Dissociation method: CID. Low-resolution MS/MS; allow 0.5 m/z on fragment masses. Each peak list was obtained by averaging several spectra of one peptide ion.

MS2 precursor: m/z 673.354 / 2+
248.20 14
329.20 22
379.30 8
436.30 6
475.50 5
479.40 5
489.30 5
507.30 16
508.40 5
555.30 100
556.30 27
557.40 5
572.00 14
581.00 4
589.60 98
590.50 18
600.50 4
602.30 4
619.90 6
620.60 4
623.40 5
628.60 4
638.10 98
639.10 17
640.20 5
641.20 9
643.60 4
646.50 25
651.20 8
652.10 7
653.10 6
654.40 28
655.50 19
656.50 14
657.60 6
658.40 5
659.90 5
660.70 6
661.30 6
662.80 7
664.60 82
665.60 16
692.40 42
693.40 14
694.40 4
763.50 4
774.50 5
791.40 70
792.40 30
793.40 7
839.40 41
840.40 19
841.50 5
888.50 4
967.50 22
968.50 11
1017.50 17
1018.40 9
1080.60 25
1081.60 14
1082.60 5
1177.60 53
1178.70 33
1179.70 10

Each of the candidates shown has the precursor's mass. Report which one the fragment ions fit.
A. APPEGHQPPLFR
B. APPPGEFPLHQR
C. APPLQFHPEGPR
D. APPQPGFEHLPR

C, peptide APPLQFHPEGPR. Number of matched b and y ions: 5 for A, 5 for B, 15 for C and 5 for D.

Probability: 99%
Fragment ions: y3 = 329.20 | y5 = 555.30 | y6 = 692.40 | y7 = 839.40 | y8 = 967.50 | y9 = 1080.60 | y10 = 1177.60 | y10++ = 589.60 | y11++ = 638.10 | b4 = 379.30 | b5 = 507.30 | b6 = 654.40 | b7 = 791.40 | b8 = 888.50 | b9 = 1017.50 | b3-H2O = 248.20 | b5-H2O = 489.30 | b7-NH3 = 774.50 | a5 = 479.40 | a7 = 763.50 | p-H2O++ = 664.60 | b5 iso1 = 508.40 | y5 iso1 = 556.30 | y6 iso1 = 693.40 | b7 iso1 = 792.40 | y7 iso1 = 840.40 | y8 iso1 = 968.50 | b9 iso1 = 1018.40 | y9 iso1 = 1081.60 | y10 iso1 = 1178.70